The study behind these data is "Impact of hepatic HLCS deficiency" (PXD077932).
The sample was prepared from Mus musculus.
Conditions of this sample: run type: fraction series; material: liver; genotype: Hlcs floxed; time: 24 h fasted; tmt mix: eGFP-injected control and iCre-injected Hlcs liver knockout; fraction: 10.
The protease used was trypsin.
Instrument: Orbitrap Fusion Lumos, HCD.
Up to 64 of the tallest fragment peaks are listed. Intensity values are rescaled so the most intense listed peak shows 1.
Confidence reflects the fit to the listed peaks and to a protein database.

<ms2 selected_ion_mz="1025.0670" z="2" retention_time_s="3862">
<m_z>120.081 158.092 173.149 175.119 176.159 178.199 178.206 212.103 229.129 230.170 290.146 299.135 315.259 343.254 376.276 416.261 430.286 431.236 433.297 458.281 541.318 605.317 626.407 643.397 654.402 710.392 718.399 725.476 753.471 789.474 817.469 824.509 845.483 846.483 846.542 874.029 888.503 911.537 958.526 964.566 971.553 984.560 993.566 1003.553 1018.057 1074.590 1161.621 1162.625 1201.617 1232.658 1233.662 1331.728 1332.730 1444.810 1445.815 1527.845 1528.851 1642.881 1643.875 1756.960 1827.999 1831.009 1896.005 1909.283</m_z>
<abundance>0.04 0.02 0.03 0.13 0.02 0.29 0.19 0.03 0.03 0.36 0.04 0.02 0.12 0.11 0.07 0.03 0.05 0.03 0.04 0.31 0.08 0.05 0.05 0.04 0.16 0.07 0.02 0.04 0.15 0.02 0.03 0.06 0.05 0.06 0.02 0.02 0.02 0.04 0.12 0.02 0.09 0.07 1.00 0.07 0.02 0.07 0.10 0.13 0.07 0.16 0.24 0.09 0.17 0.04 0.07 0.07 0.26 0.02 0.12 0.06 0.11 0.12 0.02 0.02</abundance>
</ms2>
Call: (tmt)-LDM(ox)LVASAGTGGTITGIAR (secure, 99%)
Mods: a TMT 6/10/11-plex tag on the N-terminus and oxidation on M3
Chemical formula: C84[13C]4H154N23[15N]O29S
Monoisotopic mass: 2048.1139 Da
Intensity explained: 42%
Bonds covered: 11 of 18
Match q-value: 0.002
Taxon: Mus musculus
Residues the ladder does not order: G9-T10, G11-T15, G16-A18
Fragment matches: whole tag (230.170) | b2 (458.281) | b4-CH4SO (654.402) | y14 (1232.658) | b5-CH4SO (753.471) | y1 (175.119) | y13 isotope (1162.625) | a1 (315.259) | b1 (343.254) | y13 (1161.621) | y15 (1331.728) | b3-CH4SO (541.318) | y11 (1003.553) | y12 (1074.590) | y16 isotope (1445.815) | y17-CH4SO (1527.845) | b6-CH4SO (824.509) | b3 (605.317) | a2 (430.286) | y9 (845.483) | y16 (1444.810) | b7-CH4SO (911.537) | y4 (416.261) | y2-NH3 (229.129) | b5 (817.469) | y18-CH4SO (1642.881) | a5 (789.474) | b6 (888.503) | b4 (718.399) | y1-NH3 (158.092)